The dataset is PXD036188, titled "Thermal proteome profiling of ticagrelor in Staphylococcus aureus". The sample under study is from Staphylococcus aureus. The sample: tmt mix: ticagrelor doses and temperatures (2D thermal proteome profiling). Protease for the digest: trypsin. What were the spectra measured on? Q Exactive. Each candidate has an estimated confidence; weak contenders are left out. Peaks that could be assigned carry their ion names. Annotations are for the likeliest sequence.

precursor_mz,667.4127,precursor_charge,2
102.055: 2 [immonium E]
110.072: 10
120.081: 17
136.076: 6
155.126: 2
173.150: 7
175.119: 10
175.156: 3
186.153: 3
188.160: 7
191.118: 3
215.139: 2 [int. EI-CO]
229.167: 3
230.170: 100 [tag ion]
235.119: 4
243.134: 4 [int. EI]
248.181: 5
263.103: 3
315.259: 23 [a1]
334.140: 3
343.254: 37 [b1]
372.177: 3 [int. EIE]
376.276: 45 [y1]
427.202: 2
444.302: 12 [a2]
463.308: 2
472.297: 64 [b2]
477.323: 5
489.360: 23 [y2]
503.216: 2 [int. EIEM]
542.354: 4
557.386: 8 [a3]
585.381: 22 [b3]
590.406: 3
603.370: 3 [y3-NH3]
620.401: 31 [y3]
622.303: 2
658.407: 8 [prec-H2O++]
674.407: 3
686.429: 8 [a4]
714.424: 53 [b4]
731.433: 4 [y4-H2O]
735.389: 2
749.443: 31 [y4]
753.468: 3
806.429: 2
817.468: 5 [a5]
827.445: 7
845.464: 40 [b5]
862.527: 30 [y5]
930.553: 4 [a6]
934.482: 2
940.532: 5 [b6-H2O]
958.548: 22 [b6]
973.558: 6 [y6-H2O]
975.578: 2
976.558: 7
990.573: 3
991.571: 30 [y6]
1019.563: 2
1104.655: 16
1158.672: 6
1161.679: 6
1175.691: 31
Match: (tmt)-LEIEMLK(tmt)
How sure: confident, 99%
Modified residues: a TMT 6/10/11-plex tag on the N-terminus and a TMT 6/10/11-plex tag on K7
Elemental formula: C55[13C]8H110N10[15N]2O16S
Calculated monoisotopic mass: 1332.8093 Da
Explained intensity: 76%
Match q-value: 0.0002
From protein: Probable endonuclease 4 (nfo, P63537)
Order not fixed by the main ion series: none